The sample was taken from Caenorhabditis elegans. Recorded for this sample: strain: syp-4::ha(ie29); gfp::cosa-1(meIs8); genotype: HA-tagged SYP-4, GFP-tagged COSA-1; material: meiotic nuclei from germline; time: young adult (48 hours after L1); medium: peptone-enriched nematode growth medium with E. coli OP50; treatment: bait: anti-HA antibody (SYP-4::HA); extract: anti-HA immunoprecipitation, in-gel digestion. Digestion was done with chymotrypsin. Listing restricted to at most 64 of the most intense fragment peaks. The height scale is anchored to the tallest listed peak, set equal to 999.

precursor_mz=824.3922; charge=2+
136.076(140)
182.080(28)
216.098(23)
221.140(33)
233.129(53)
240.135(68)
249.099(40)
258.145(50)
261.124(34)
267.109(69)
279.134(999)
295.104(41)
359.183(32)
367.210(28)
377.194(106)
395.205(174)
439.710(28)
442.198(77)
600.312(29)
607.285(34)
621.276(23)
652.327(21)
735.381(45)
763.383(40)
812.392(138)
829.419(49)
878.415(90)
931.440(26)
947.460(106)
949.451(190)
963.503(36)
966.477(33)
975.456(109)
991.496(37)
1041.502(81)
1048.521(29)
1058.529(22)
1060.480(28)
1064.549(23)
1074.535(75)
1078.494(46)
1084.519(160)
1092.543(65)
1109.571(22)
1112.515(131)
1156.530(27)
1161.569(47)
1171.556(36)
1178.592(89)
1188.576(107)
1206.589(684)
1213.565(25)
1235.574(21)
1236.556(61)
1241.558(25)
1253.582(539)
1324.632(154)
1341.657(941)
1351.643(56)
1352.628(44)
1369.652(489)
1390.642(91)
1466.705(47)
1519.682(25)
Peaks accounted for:
182.08,y(1)
279.13,y(2)
442.20,y(3)
1041.50,y(8)
1156.53,y(9)
1253.58,y(10)
1390.64,y(11)
1519.68,y(12)
258.15,b(2)
395.21,b(3)
607.29,b(5)
763.38,b(6)
878.42,b(7)
439.71,b(7)++
991.50,b(8)
1092.54,b(9)
1206.59,b(10)
1369.65,b(11)
1466.71,b(12)
261.12,y(2)-H2O
1235.57,y(10)-H2O
1236.56,y(10)-NH3
240.14,b(2)-H2O
377.19,b(3)-H2O
1074.54,b(9)-H2O
1188.58,b(10)-H2O
1351.64,b(11)-H2O
1352.63,b(11)-NH3
367.21,a(3)
963.50,a(8)
1064.55,a(9)
1178.59,a(10)
1341.66,a(11)
216.10,int TN
249.10,int EH-H2O
267.11,int EH
136.08,Imm-Y
What it could be:
* KEHPDRDLTNYPY	0.99
PTMs: none | Theoretical neutral mass: 1646.7689 Da | Precursor error: +0.6 ppm | Bond coverage: 12 of 12 | Source protein: ATP synthase F(0) complex subunit B1, mitochondrial (asb-1, Q20053) | Residues: 83-95 | Taxon: Caenorhabditis elegans | Neutral mass: 1646.770 Da | Stretches of unproven order: none